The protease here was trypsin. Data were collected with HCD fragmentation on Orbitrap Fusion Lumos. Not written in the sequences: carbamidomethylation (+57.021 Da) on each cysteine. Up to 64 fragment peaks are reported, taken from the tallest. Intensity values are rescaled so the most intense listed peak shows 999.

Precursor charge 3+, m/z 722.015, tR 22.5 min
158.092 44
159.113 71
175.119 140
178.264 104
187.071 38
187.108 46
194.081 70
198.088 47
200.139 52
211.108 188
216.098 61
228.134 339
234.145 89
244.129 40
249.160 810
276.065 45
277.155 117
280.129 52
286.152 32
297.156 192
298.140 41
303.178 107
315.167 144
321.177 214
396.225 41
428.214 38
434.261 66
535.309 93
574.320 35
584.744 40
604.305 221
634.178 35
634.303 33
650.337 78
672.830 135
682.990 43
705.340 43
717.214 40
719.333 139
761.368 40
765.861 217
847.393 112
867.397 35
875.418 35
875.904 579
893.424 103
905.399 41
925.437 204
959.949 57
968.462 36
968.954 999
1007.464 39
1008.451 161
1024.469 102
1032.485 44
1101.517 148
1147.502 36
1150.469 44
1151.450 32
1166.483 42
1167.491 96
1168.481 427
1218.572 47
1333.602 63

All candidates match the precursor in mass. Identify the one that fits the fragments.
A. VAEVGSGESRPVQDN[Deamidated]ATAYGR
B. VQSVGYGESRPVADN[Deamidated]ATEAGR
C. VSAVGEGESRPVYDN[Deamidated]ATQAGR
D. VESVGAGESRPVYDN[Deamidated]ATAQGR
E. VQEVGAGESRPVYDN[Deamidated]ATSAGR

Option B. Per candidate, the matched b and y ions number 1 for A, 14 for B, 5 for C, 4 for D and 4 for E.

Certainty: 0.99
Assigned peaks:
ion	m/z
y19++	968.954
y17++	875.904
b2	228.134
y6	604.305
y15++	765.861
y18++	925.437
b3-H2O	297.156
b2-NH3	211.108
y11	1101.517
b3	315.167
y1	175.119
y7	719.333
y13++	672.830
y16++	847.393
y3	303.178
y20-NH3++	1024.469
SV-CO internal	159.113
QS internal	216.098
y19-H2O++	959.949
a2	200.139
QS-H2O internal	198.088
SV internal	187.108
y1-NH3	158.092
b3-NH3	298.140
b4-H2O	396.225
y9	905.399
SVG internal	244.129
GE internal	187.071
y17-NH3++	867.397
y3-NH3	286.152